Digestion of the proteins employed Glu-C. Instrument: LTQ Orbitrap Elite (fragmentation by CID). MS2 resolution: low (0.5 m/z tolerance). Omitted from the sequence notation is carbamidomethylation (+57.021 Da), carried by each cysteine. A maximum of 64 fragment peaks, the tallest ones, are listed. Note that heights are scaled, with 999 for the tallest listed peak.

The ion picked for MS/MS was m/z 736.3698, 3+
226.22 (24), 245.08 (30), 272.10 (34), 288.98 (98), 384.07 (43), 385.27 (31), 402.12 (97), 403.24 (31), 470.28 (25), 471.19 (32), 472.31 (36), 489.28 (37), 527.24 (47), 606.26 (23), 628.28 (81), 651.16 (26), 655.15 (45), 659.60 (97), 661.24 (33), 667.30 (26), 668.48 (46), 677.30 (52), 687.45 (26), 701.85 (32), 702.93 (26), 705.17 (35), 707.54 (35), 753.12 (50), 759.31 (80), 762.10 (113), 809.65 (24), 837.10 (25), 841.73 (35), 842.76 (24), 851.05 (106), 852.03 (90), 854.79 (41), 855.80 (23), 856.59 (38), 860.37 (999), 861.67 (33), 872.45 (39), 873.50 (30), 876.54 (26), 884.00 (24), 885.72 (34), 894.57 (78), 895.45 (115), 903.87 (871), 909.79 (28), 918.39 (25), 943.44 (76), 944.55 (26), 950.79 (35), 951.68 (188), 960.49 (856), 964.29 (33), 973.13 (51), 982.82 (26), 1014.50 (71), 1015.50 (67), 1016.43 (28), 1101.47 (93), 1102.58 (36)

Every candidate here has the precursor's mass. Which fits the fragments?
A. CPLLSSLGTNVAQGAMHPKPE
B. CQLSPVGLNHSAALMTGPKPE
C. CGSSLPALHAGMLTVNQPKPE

B

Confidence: firm
Labelled peaks:
- 860.37: y17 2+ or b17-H2O 2+
- 903.87: y18 2+
- 960.49: y19 2+
- 951.68: y19-NH3 2+
- 762.10: y15 2+
- 851.05: y17-H2O 2+
- 288.98: b2
- 659.60: b13-H2O 2+ or b13-NH3 2+
- 402.12: b3
- 1101.47: y11
- 628.28: y6
- 759.31: y7
- 943.44: y9
- 1014.50: y10
- 527.24: y5
- 872.45: y8
- 1102.58: y11 M+1
- 471.19: b4-H2O
- 403.24: b3 M+1
- 245.08: y2
- 667.30: b6-H2O
- 944.55: y9 M+1
- 470.28: y4